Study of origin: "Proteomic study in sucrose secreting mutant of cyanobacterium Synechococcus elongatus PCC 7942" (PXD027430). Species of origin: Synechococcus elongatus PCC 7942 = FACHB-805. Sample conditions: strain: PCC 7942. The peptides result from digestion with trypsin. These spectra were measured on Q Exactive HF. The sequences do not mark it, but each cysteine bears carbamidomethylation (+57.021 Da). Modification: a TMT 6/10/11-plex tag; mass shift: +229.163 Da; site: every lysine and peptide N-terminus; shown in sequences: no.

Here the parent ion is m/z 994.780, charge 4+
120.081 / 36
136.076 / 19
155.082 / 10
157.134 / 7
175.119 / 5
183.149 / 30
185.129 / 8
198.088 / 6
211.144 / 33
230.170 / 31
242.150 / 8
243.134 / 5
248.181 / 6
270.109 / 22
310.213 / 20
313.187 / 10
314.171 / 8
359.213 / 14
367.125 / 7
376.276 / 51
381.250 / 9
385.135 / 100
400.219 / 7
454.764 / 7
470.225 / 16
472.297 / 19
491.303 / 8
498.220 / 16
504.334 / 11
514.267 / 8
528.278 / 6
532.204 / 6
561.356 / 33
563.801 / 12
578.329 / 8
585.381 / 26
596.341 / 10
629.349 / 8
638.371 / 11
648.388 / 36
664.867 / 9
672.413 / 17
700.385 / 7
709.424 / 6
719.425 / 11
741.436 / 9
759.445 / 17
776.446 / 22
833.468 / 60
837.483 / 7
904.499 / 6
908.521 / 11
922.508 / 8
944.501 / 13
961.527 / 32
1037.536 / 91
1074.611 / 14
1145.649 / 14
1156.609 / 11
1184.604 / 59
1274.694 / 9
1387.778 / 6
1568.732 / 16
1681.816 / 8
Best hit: ELLSSYDFPGDDIPIVAGSALQALEAIQGGASGQK 0.99
Mods: only the fixed ones | Molecular formula: C171[13C]8H285N41[15N]2O58 | Calculated monoisotopic mass: 3975.0883 Da | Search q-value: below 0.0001 | Organism: Synechococcus elongatus | Precursor neutral mass: 3975.091 Da
Interpreted peaks: 376.276 = y1; 504.334 = y2; 561.356 = y3; 648.388 = y4; 719.425 = y5; 776.446 = y6; 833.468 = y7; 961.527 = y8; 1074.611 = y9; 1145.649 = y10; 1274.694 = y11; 1387.778 = y12; 359.213 = b1; 472.297 = b2; 585.381 = b3; 672.413 = b4; 759.445 = b5; 922.508 = b6; 1037.536 = b7; 1184.604 = b8; 1568.732 = b12; 1681.816 = b13; 944.501 = y8-NH3; 741.436 = b5-H2O; 904.499 = b6-H2O; 1156.609 = a8; 155.082 = internal-PG; 157.134 = internal-AL-CO; 183.149 = internal-IP-CO; 185.129 = internal-AL; 211.144 = internal-IP; 242.150 = internal-LQ; 243.134 = internal-LE; 270.109 = internal-PGD; 310.213 = internal-PIV; 313.187 = internal-ALQ; 314.171 = internal-ALE; 381.250 = internal-PIVA; 385.135 = internal-PGDD; 400.219 = internal-SALQ; 498.220 = internal-PGDDI; 120.081 = immonium F; 136.076 = immonium Y; 230.170 = intact tag